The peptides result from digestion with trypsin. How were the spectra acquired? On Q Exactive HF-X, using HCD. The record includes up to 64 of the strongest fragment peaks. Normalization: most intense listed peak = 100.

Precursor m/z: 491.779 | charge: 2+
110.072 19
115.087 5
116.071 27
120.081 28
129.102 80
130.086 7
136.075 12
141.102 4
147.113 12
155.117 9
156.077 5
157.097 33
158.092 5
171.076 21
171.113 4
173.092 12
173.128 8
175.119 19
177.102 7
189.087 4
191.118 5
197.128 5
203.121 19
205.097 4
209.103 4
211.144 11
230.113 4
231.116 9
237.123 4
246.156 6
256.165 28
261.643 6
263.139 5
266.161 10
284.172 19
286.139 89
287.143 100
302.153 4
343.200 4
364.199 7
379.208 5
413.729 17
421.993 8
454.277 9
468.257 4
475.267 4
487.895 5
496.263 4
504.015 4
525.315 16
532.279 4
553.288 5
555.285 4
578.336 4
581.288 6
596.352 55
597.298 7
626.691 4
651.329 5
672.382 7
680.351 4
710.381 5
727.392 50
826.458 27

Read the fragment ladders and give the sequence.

Neutral mass 981.543 Da (precursor m/z 491.779, 2+).

From a start of water plus a proton (19.018), the y ions read from the C-terminal end:
y1 147.113: +128.095 = K
y2 284.172: +137.059 = H
y4 454.277: +170.105 = a gap that fits A + V, or G + L/I (order open)
y5 525.315: +71.038 = A
y6 596.352: +71.037 = A
y7 727.392: +131.040 = M
y8 826.458: +99.066 = V
From the final y ion to the full peptide (MH+): 156.09 = a gap that fits R, or G + V (order open)

b ladder from the N-terminus, baseline proton = 1.007:
b(n) 157.097: +156.090 = a gap that fits R, or G + V (order open)
b(n) 256.165: +99.068 = V

So far the sequence reads (156.090 Da)VMAA(170.105 Da)HK, with masses in place of the unread parts.

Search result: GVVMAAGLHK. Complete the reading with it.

156.090: GV, 156.090 by calculation
170.105: GL, 170.106 by calculation
Peptide mass: 981.543 Da (calculated).

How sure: near certain
Identified fragments: y1 (147.113) | y2 (284.172) | y4 (454.277) | y5 (525.315) | y6 (596.352) | y7 (727.392) | y7(2+) (364.199) | y8 (826.458) | y8(2+) (413.729) | b2 (157.097) | b3 (256.165) | y1-NH3 (130.086) | y2-H2O (266.161) | a2 (129.102) | int(GL) (171.113) | int(VM-CO) (203.121) | int(VM) (231.116) | int(VMA) (302.153) | int(AGLH) (379.208) | Imm-H (110.072)